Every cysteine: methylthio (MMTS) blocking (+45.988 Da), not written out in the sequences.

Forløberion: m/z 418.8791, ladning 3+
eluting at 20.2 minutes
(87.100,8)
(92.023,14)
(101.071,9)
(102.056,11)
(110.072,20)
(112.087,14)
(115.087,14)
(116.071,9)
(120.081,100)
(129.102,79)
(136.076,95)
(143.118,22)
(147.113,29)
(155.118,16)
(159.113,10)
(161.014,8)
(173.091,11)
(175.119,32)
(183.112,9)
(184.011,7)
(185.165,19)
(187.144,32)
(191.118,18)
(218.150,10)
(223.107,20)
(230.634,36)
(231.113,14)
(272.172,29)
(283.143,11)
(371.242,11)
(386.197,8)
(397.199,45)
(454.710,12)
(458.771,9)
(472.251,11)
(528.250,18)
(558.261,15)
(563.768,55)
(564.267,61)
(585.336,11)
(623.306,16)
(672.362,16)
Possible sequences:
1. KAFDAFDRER: firm, 99%
Molecular formula: C55H83N17O17 | Matched intensity: 37% | Backbone bonds with an ion: 6 of 9 | Precursor neutral mass: 1253.615 Da
Peaks accounted for: {"175.119": "y1", "230.634": "y3^2+", "397.199": "y6^2+", "454.710": "y7^2+", "528.250": "y8^2+", "563.768": "y9^2+", "558.261": "y4-NH3", "183.112": "b2-NH3", "223.107": "b4-NH3^2+", "102.056": "immonium E", "112.087": "immonium R-NH3", "120.081": "immonium F"}
Further peaks fit a co-eluting peptide: YSLAEPR, 2+, precursor 418.22. Ions: y2 272.172, y4 472.251, b5 564.267, y5 585.336, y6 672.362

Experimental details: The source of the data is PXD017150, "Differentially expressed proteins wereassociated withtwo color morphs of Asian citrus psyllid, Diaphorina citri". Species of origin: Diaphorina citri. Digestion of the proteins employed trypsin. What were the spectra measured on? Q Exactive.